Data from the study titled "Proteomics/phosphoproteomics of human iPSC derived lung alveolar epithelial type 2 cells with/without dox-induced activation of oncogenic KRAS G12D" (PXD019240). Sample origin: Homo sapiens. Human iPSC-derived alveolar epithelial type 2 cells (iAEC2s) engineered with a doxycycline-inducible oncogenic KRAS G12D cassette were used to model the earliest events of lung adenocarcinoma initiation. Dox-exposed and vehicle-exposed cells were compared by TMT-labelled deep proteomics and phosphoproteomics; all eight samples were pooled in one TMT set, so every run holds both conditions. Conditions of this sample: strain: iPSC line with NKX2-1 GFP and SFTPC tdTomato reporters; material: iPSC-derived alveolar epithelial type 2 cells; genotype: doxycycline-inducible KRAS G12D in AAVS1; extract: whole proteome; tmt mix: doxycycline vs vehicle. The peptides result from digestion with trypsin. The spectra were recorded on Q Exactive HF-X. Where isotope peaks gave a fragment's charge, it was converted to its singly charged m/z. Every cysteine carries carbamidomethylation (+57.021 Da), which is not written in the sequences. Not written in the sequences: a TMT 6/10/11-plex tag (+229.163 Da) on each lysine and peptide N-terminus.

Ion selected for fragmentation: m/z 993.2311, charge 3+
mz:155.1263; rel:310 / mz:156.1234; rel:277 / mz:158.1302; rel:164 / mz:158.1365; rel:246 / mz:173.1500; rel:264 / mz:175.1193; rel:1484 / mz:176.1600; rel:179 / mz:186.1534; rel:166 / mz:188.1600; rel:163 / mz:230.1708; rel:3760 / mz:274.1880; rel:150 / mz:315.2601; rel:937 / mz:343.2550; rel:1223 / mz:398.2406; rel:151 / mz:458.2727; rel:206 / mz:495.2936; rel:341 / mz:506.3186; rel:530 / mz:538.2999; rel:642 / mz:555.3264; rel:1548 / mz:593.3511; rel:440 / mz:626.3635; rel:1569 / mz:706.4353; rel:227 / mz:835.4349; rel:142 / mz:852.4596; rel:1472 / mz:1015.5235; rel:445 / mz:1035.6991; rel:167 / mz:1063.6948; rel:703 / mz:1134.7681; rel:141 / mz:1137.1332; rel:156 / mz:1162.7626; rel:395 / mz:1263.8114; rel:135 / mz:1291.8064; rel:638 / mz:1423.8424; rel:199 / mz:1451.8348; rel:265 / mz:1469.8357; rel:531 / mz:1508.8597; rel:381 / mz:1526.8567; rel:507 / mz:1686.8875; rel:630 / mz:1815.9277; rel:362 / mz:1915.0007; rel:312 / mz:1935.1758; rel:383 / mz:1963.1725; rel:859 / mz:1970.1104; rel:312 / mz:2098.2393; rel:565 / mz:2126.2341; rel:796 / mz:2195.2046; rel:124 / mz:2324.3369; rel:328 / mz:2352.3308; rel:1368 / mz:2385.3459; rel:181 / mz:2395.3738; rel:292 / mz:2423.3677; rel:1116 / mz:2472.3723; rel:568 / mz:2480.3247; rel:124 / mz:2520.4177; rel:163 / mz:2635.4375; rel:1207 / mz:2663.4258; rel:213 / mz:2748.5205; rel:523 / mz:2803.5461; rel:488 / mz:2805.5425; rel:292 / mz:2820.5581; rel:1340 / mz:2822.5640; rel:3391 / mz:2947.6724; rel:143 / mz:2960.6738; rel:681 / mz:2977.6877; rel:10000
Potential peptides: {"IYSLKVECGPKYPEAPPSVR": 0.99}
Mods: only the fixed ones | Calculated mass: 2976.6715 Da | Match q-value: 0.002 | Organism: Homo sapiens | Precursor neutral mass: 2976.671 Da
Matched peaks:
mz:155.1263; rel:310; annotation:n/a / mz:156.1234; rel:277; annotation:n/a / mz:158.1302; rel:164; annotation:n/a / mz:158.1365; rel:246; annotation:n/a / mz:173.1500; rel:264; annotation:n/a / mz:175.1193; rel:1484; annotation:y1 / mz:176.1600; rel:179; annotation:n/a / mz:186.1534; rel:166; annotation:n/a / mz:188.1600; rel:163; annotation:n/a / mz:230.1708; rel:3760; annotation:cleaved tag / mz:274.1880; rel:150; annotation:y2 / mz:315.2601; rel:937; annotation:a1 / mz:343.2550; rel:1223; annotation:b1 / mz:398.2406; rel:151; annotation:n/a / mz:458.2727; rel:206; annotation:y4 / mz:495.2936; rel:341; annotation:n/a / mz:506.3186; rel:530; annotation:b2 / mz:538.2999; rel:642; annotation:y5-NH3 / mz:555.3264; rel:1548; annotation:y5 / mz:593.3511; rel:440; annotation:b3 / mz:626.3635; rel:1569; annotation:y6 / mz:706.4353; rel:227; annotation:b4 / mz:835.4349; rel:142; annotation:y8-NH3 / mz:852.4596; rel:1472; annotation:y8 / mz:1015.5235; rel:445; annotation:y9 / mz:1035.6991; rel:167; annotation:a5 / mz:1063.6948; rel:703; annotation:b5 / mz:1134.7681; rel:141; annotation:a6 / mz:1137.1332; rel:156; annotation:n/a / mz:1162.7626; rel:395; annotation:b6 / mz:1263.8114; rel:135; annotation:a7 / mz:1291.8064; rel:638; annotation:b7 / mz:1423.8424; rel:199; annotation:a8 / mz:1451.8348; rel:265; annotation:b8 / mz:1469.8357; rel:531; annotation:y11 / mz:1508.8597; rel:381; annotation:b9 / mz:1526.8567; rel:507; annotation:y12 / mz:1686.8875; rel:630; annotation:y13 / mz:1815.9277; rel:362; annotation:y14 / mz:1915.0007; rel:312; annotation:y15 / mz:1935.1758; rel:383; annotation:a11 / mz:1963.1725; rel:859; annotation:b11 / mz:1970.1104; rel:312; annotation:n/a / mz:2098.2393; rel:565; annotation:a12 / mz:2126.2341; rel:796; annotation:b12 / mz:2195.2046; rel:124; annotation:n/a / mz:2324.3369; rel:328; annotation:a14 / mz:2352.3308; rel:1368; annotation:b14 / mz:2385.3459; rel:181; annotation:y17 / mz:2395.3738; rel:292; annotation:a15 / mz:2423.3677; rel:1116; annotation:b15 / mz:2472.3723; rel:568; annotation:y18 / mz:2480.3247; rel:124; annotation:n/a / mz:2520.4177; rel:163; annotation:b16 / mz:2635.4375; rel:1207; annotation:y19 / mz:2663.4258; rel:213; annotation:n/a / mz:2748.5205; rel:523; annotation:n/a / mz:2803.5461; rel:488; annotation:n/a / mz:2805.5425; rel:292; annotation:n/a / mz:2820.5581; rel:1340; annotation:n/a / mz:2822.5640; rel:3391; annotation:n/a / mz:2947.6724; rel:143; annotation:n/a / mz:2960.6738; rel:681; annotation:n/a / mz:2977.6877; rel:10000; annotation:p